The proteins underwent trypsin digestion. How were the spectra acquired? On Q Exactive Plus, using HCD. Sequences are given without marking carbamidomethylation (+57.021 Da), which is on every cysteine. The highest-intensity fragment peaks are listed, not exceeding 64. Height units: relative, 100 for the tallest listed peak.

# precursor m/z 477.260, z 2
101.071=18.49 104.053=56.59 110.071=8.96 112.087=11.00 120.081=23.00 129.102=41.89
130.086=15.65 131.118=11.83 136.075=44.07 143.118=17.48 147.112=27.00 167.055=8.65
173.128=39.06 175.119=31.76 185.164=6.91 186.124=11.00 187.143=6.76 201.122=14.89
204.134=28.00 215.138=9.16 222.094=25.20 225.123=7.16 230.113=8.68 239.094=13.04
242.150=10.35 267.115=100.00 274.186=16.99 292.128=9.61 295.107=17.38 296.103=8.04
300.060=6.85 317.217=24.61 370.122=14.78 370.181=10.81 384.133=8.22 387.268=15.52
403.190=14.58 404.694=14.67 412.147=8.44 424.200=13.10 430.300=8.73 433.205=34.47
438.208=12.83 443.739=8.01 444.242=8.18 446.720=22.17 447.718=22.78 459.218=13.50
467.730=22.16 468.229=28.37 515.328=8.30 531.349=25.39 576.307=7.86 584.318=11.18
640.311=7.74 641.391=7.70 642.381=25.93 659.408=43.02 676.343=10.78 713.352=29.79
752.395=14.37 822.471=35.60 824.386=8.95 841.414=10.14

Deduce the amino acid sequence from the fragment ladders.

Precursor m/z 477.260 at 2+ works out to 952.505 Da neutral mass.

The y-ion series, read from the C-terminus, with a start of 19.018 (water plus a proton):
y1 147.112: +128.094 = K
y2 204.134: +57.022 = G
y3 317.217: +113.083 = L/I
y4 430.300: +113.083 = L/I
y5 531.349: +101.049 = T
y6 659.408: +128.059 = Q
y7 822.471: +163.063 = Y
Last y ion to whole peptide (MH+): 131.04 = M

The matched peptide reads MYQTLLGK and has a calculated mass of 952.505 Da. Note that the steps do not separate L from I.

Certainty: secure
Peak identities: 101.071 is Q immonium, 104.053 is M immonium, 129.102 is y1-H2O, 130.086 is y1-NH3, 136.075 is Y immonium, 147.112 is y1, 186.124 is y2-H2O, 204.134 is y2, 267.115 is a2, 295.107 is b2, 317.217 is y3, 430.300 is y4, 531.349 is y5, 641.391 is y6-H2O, 642.381 is y6-NH3, 659.408 is y6, 822.471 is y7